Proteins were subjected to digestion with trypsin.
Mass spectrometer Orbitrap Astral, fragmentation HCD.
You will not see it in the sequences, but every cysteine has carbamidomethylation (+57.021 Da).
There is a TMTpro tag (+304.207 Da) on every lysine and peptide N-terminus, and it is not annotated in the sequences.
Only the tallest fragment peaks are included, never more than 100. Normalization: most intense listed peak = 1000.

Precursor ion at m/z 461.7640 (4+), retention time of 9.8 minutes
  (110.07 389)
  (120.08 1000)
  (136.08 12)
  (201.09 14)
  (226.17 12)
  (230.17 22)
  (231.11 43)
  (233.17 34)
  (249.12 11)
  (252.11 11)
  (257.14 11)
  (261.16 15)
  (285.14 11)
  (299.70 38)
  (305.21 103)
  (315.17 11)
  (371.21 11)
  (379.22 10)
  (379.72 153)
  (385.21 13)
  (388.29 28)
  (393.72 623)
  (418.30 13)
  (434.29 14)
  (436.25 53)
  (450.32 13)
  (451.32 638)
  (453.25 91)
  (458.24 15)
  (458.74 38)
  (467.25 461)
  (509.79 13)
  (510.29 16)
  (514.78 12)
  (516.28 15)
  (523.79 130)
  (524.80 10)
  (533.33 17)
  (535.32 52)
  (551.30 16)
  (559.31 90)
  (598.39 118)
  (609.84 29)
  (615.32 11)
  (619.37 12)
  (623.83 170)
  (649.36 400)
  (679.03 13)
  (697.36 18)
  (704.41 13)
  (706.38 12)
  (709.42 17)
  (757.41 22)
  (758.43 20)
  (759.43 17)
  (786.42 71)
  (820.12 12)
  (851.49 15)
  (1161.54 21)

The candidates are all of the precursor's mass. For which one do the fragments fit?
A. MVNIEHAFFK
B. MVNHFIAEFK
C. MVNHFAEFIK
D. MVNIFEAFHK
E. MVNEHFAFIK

Answer: B (MVNHFIAEFK). b and y ions matched in the spectrum: 10 for A, 14 for B, 9 for C, 6 for D and 7 for E.

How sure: secure, 99%
Ion assignments:
immonium H: 110.07
immonium F: 120.08
int AE: 201.09
y1++: 226.17
int FI-CO: 233.17
int NH: 252.11
int FI: 261.16
y2++: 299.70
cleaved tag: 305.21
b4-NH3++: 385.21
b4++: 393.72
y1-NH3: 434.29
b1: 436.25
y1: 451.32
b5-H2O++: 458.24
b5-NH3++: 458.74
b5++: 467.25
b6-H2O++: 514.78
b6++: 523.79
b2: 535.32
b7++: 559.31
y2: 598.39
b8-NH3++: 615.32
b8++: 623.83
b3: 649.36
b9++: 697.36
y3-H2O: 709.42
b4: 786.42